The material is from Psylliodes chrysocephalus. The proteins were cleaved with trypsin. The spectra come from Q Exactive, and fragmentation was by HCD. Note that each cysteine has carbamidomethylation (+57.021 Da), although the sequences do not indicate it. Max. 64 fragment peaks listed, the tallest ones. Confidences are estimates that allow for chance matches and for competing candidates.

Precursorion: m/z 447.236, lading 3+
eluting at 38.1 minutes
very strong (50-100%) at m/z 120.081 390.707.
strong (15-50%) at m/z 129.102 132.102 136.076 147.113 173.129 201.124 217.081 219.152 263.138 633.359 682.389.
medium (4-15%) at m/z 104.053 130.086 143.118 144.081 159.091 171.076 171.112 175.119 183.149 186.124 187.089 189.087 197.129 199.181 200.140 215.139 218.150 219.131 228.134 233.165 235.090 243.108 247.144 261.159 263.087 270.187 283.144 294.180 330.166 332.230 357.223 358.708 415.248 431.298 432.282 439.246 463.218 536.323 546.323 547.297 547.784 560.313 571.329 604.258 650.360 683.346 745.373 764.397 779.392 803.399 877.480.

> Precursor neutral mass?
It comes to 1338.686 Da, via (m/z − 1.00728) × 3.

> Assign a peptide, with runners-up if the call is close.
{"FVTDLMSDVGKK": "99%"}

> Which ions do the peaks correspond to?
147.113 = y1, 332.230 = y3, 431.298 = y4, 546.323 = y5, 633.359 = y6, 764.397 = y7, 877.480 = y8, 439.246 = y8++, 247.144 = b2, 463.218 = b4, 129.102 = y1-H2O, 130.086 = y1-NH3, 219.152 = a2, 330.166 = internal TDL, 104.053 = immonium M, 120.081 = immonium F

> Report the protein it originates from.
Ig-like domain-containing protein (PSYICH_LOCUS13317, A0A9P0D3B4), residues 3603 to 3614.